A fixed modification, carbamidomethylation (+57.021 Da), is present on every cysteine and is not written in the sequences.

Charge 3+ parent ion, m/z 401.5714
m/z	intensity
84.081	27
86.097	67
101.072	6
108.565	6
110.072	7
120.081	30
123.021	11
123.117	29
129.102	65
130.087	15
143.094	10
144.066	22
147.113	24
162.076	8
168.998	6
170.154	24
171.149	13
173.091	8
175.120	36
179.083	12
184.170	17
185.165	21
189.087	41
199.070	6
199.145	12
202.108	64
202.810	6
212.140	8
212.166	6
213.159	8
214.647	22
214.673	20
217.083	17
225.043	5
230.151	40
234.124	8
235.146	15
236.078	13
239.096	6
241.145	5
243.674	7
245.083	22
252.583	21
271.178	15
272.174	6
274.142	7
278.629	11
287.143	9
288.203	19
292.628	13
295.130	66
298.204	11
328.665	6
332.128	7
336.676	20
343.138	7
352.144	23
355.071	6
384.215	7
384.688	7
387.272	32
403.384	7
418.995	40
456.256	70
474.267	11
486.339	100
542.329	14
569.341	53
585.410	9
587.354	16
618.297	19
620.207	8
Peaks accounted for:
ion	m/z
K-NH3 immonium	84.081
L/I immonium	86.097
F immonium	120.081
y1	175.120
y4++	243.674
y2-NH3	271.178
y2	288.203
internal GNNG	343.138
y3	387.272
y4	486.339
y5	585.410
b6	618.297
Top candidate: FKGNNGVVVLR
How sure: 98%
Modifications: none | Monoisotopic mass: 1201.6931 Da | Precursor error: -0.6 ppm | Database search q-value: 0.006 | Source protein: 26S proteasome regulatory subunit RPN2 (RPN2, P32565) | Location: 896-906 | Organism: Saccharomyces cerevisiae | Stretches of unproven order: F1-G6

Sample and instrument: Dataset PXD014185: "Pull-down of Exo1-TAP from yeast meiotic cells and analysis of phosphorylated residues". Sample organism: Saccharomyces cerevisiae. Study of how the Cdc5 kinase phosphorylates the nuclease Exo1 during meiotic recombination in budding yeast. TAP-tagged Exo1 was pulled down from synchronous ndt80-deleted meiotic cells after induction of CDC5, and the gel band was analysed to map phosphorylated residues. The peptides result from digestion with trypsin. The peptide ions were fragmented by HCD; the mass spectrometer was Q Exactive HF-X.